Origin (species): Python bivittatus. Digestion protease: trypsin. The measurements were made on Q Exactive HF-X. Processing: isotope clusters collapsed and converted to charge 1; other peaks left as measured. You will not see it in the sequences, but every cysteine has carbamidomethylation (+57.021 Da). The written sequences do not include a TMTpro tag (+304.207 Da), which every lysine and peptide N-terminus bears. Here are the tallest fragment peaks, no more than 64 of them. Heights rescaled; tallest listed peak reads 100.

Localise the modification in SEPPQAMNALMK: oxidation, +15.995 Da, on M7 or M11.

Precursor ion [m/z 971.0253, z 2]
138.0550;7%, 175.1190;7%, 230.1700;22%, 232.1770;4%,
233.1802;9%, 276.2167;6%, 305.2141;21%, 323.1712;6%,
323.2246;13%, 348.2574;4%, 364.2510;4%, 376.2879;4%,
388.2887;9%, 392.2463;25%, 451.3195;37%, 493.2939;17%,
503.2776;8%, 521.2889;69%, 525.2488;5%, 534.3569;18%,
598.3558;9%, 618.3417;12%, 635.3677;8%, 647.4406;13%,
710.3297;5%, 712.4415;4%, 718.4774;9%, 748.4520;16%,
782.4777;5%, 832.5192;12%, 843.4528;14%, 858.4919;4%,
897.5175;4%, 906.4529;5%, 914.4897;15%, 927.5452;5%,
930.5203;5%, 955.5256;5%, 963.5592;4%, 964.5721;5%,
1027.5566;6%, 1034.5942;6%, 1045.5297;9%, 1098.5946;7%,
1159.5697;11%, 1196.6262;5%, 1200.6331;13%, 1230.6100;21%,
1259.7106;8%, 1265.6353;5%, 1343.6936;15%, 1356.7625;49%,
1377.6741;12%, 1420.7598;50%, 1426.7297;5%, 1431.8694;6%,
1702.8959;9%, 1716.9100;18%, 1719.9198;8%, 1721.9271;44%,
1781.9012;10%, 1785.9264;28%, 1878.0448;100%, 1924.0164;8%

With the modification on M11 there is a fit to b8 at 1159.5697, b9 at 1230.6100 and b10 at 1343.6936; with it on M7 there is not. Result: site M11, SEPPQAMNALM(ox)K.

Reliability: confident
Fragment annotation:
whole tag: 305.2141
internal PPQ: 323.1712
a1: 364.2510
b1: 392.2463
y1: 451.3195
a2: 493.2939
b2-H2O: 503.2776
b2: 521.2889
internal PPQAM: 525.2488
y2-CH4SO: 534.3569
y2: 598.3558
b3: 618.3417
y3-CH4SO: 647.4406
y4-CH4SO: 718.4774
y4: 782.4777
y5-CH4SO: 832.5192
b5: 843.4528
b6: 914.4897
y6-CH4SO: 963.5592
y6: 1027.5566
y7-CH4SO: 1034.5942
b7: 1045.5297
y7: 1098.5946
b8: 1159.5697
b9: 1230.6100
y9-CH4SO: 1259.7106
b10: 1343.6936
y10-CH4SO: 1356.7625
y10: 1420.7598
b11-CH4SO: 1426.7297